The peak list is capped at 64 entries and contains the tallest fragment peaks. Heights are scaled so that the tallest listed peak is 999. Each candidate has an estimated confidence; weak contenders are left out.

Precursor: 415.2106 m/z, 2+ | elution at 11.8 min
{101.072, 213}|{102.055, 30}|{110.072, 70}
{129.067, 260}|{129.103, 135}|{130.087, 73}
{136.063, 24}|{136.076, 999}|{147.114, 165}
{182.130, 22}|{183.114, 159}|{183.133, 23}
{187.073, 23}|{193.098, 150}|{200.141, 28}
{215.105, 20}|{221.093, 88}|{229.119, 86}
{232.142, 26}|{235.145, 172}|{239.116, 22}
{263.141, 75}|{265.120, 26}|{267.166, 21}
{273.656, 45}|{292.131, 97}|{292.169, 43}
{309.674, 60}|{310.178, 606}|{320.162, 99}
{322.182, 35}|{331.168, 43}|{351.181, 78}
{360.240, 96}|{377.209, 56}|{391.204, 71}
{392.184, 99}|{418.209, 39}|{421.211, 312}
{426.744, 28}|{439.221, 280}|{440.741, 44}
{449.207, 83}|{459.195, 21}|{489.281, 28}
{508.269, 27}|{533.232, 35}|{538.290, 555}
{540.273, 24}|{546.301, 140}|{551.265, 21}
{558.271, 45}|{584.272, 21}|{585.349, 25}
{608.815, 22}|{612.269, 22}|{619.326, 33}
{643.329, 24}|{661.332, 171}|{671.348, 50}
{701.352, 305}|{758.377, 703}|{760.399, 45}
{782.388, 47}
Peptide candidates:
1. AGYVEYK (confidence 0.99)
Calculated monoisotopic mass: 828.4018 Da
Precursor error: +5.9 ppm
Neutral mass: 828.407 Da
Residues whose order the peaks leave open: none
Matched peaks:
{101.072, 213} (a2)|{102.055, 30} (E immonium)|{110.072, 70} (unknown)
{129.067, 260} (b2)|{129.103, 135} (y1-H2O)|{130.087, 73} (y1-NH3)
{136.063, 24} (unknown)|{136.076, 999} (Y immonium)|{147.114, 165} (y1)
{182.130, 22} (unknown)|{183.114, 159} (unknown)|{183.133, 23} (unknown)
{187.073, 23} (unknown)|{193.098, 150} (int. GY-CO)|{200.141, 28} (unknown)
{215.105, 20} (unknown)|{221.093, 88} (int. GY)|{229.119, 86} (int. VE)
{232.142, 26} (unknown)|{235.145, 172} (int. YV-CO)|{239.116, 22} (unknown)
{263.141, 75} (int. YV)|{265.120, 26} (unknown)|{267.166, 21} (unknown)
{273.656, 45} (unknown)|{292.131, 97} (b3)|{292.169, 43} (y2-H2O)
{309.674, 60} (unknown)|{310.178, 606} (y2)|{320.162, 99} (int. GYV)
{322.182, 35} (unknown)|{331.168, 43} (unknown)|{351.181, 78} (y5^2)
{360.240, 96} (unknown)|{377.209, 56} (unknown)|{391.204, 71} (b4)
{392.184, 99} (int. YVE)|{418.209, 39} (unknown)|{421.211, 312} (y3-H2O)
{426.744, 28} (unknown)|{439.221, 280} (y3)|{440.741, 44} (unknown)
{449.207, 83} (int. GYVE)|{459.195, 21} (unknown)|{489.281, 28} (unknown)
{508.269, 27} (unknown)|{533.232, 35} (unknown)|{538.290, 555} (y4)
{540.273, 24} (unknown)|{546.301, 140} (unknown)|{551.265, 21} (unknown)
{558.271, 45} (unknown)|{584.272, 21} (unknown)|{585.349, 25} (unknown)
{608.815, 22} (unknown)|{612.269, 22} (unknown)|{619.326, 33} (unknown)
{643.329, 24} (unknown)|{661.332, 171} (unknown)|{671.348, 50} (unknown)
{701.352, 305} (y5)|{758.377, 703} (y6)|{760.399, 45} (unknown)
{782.388, 47} (unknown)
Likely interfering peptide: QVLTHGYVVDGEGRK (4+, m/z 415.22): y3 360.240, y4 489.281, y5 546.301, y6 661.332, y7 760.399

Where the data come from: Recorded for this sample: material: cells; genotype: wild type; treatment: electron donor: ethanol; dose: 20 mM; medium: sulfate basal medium with cobalt and vitamin B12; time: mid-exponential phase. Digestion: trypsin. Fragment spectra were generated by HCD and measured on Orbitrap Exploris 480.